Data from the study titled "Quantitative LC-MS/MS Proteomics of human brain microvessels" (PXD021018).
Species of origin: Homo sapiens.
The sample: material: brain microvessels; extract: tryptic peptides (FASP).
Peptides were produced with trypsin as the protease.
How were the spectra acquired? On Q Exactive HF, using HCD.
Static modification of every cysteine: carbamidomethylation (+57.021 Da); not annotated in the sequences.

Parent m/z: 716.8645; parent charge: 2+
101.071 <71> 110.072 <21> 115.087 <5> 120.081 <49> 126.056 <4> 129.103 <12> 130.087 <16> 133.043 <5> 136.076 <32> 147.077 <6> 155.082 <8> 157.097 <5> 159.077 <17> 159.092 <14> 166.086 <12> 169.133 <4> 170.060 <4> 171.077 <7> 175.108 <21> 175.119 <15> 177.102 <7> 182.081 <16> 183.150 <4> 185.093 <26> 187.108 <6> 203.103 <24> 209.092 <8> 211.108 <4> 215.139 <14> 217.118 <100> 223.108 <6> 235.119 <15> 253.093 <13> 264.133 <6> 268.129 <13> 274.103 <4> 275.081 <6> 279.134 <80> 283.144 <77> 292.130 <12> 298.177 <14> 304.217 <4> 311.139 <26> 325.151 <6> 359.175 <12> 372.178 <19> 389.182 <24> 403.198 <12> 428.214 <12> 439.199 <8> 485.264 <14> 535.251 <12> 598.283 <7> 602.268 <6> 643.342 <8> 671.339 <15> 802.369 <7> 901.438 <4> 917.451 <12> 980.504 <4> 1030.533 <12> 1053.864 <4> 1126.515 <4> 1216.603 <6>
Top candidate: TTITEPHHIWPT, toss-up
Fragment assignments:
y2: 217.118
y3: 403.198
b2: 203.103
b8: 917.451
b9: 1030.533
b10: 1216.603
b2-H2O: 185.093
b3-H2O: 298.177
a2: 175.108
int. PHH: 372.178
int. PHHI: 485.264
int. PHHIW: 671.339
immonium H: 110.072
immonium W: 159.092